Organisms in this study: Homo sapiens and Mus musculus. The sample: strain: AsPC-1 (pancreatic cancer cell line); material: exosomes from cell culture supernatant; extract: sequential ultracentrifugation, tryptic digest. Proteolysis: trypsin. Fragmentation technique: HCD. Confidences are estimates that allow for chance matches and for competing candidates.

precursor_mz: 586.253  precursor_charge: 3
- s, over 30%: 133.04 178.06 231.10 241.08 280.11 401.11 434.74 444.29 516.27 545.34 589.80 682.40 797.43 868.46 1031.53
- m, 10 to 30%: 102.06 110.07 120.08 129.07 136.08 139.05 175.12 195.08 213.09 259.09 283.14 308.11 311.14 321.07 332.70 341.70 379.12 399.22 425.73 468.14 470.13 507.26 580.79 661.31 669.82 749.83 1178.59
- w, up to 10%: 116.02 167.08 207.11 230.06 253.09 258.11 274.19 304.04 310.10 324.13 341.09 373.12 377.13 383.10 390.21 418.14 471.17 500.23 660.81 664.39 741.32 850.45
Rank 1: EEC(+57.02)C(+57.02)FYADHTGLVR
Confidence in the match: 0.75
Alternative assignments: EEC(+57.02)C(+57.02)FYADHTGIVR [0.20]
I/L variants: identical fragment masses.
Peak identities (first sequence): y1 +R (175.12) | y2 +V (274.19) | y4 +GL (444.29) | y5 +T (545.34) | y6 +H (682.40) | y6++ (341.70) | y7 +D (797.43) | y7++ (399.22) | y8 +A (868.46) | y8++ (434.74) | y9 +Y (1031.53) | y9++ (516.27) | y10 +F (1178.59) | y10++ (589.80) | y11++ +C(+57.02) (669.82) | y12++ +C(+57.02) (749.83) | y12+++ (500.23) | b2 +EE (259.09) | y6-H2O (664.39) | y6-H2O++ (332.70) | y7-H2O++ (390.21) | y8-H2O (850.45) | y8-H2O++ (425.73) | y9-H2O++ (507.26) | y10-H2O++ (580.79) | y11-H2O++ (660.81) | y11-NH3++ (661.31) | y12-NH3++ (741.32) | b2-H2O (241.08) | b3-H2O (401.11) | a1 (102.06) | a2 (231.10) | DH internal (253.09) | C(+57.02)F-CO internal (280.11) | FY-CO internal (283.14) | C(+57.02)F internal (308.11) | FY internal (311.14) | C(+57.02)C(+57.02) internal (321.07) | ADH internal (324.13) | C(+57.02)C(+57.02)F internal (468.14) | imm. H (110.07) | imm. F (120.08) | imm. C(cam) (133.04) | imm. Y (136.08)